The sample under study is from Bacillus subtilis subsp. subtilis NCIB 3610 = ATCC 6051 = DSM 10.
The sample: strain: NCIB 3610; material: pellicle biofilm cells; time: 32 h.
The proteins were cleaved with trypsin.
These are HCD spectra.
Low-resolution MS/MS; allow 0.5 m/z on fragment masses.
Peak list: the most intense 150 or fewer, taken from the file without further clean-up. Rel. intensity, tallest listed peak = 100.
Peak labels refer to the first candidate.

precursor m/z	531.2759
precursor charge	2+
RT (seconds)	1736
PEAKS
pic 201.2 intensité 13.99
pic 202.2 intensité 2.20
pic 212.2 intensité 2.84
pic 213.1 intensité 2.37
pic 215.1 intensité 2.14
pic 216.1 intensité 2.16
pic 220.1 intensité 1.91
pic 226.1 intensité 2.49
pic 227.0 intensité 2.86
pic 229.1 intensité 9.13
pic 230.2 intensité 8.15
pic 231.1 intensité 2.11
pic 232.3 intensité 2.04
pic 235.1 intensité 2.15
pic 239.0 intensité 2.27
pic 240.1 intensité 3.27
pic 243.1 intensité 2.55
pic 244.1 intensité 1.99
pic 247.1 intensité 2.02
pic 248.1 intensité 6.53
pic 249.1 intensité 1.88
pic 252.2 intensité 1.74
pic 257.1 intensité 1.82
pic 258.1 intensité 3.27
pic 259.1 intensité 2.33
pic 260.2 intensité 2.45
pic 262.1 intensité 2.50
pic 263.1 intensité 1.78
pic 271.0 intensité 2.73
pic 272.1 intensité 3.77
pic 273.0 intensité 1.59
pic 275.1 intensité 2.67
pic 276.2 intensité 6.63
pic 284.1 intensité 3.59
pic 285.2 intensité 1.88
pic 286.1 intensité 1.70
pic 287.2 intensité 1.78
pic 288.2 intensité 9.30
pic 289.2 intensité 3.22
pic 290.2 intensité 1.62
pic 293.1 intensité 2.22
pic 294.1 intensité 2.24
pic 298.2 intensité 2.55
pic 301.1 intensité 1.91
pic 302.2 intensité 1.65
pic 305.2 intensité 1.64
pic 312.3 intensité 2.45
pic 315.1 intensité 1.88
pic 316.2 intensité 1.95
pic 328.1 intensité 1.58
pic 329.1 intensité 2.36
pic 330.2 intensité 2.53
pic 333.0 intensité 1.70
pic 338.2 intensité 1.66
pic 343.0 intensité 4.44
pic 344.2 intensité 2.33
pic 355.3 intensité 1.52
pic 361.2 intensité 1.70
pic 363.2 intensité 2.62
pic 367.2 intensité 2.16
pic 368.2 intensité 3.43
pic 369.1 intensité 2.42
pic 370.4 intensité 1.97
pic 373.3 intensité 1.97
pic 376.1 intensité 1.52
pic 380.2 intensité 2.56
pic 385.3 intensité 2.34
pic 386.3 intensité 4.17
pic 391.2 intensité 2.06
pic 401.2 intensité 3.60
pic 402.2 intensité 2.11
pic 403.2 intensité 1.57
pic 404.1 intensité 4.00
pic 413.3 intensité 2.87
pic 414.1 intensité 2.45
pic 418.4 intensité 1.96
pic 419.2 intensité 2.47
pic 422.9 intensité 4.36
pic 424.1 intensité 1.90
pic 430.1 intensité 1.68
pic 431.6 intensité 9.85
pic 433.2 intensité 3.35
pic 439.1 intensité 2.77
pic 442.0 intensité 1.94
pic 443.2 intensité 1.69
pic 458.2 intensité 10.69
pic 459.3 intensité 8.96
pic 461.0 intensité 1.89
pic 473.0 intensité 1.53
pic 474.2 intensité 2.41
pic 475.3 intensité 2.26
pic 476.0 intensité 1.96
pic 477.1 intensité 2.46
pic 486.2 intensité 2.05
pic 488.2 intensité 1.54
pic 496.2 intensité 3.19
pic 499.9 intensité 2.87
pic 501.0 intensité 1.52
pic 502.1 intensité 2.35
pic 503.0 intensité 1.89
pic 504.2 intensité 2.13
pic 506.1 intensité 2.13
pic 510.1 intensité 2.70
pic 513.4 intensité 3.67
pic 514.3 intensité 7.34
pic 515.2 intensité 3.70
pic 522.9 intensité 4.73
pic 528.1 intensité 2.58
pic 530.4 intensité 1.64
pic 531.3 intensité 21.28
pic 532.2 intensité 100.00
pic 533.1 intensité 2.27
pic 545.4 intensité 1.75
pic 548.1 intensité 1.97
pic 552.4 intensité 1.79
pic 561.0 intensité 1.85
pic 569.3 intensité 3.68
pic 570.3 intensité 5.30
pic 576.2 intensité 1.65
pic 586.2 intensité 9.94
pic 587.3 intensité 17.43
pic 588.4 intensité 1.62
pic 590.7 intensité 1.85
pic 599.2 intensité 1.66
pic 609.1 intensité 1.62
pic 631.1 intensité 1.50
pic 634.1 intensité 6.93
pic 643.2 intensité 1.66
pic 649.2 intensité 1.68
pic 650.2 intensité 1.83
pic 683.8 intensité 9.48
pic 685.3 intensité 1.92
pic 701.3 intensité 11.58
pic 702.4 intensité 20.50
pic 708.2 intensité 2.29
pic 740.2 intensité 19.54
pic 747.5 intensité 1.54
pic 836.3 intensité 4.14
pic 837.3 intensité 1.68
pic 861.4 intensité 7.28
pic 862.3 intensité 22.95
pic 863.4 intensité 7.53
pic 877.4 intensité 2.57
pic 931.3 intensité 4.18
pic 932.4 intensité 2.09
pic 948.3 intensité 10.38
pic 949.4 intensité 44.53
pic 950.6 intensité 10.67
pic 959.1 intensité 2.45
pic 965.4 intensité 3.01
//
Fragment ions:
b(2): 201.2
y(6): 701.3
y(4): 458.2
y(8): 948.3
y(5) or b(5)-H2O: 586.2
y(2): 288.2
y(7): 861.4
b(3)-H2O: 343.0
y(8)-NH3: 931.3
y(5)-NH3: 569.3
y(3): 401.2
y(8)-NH3 isotope: 932.4
b(6)-H2O: 643.2
ID: ISC[Carbamidomethyl]DQGLLR
Match confidence: near certain, 99%
Mods: carbamidomethylation on C3
Molecular formula: C43H76N14O15S
Monoisotopic mass: 1060.5335 Da
Error: +3.5 ppm
Backbone bonds with an ion: 6 of 8
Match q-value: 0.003
Protein: Uncharacterized protein YwlB (ywlB, P39152)
Protein's organism: Bacillus subtilis
Observed mass: 1060.537 Da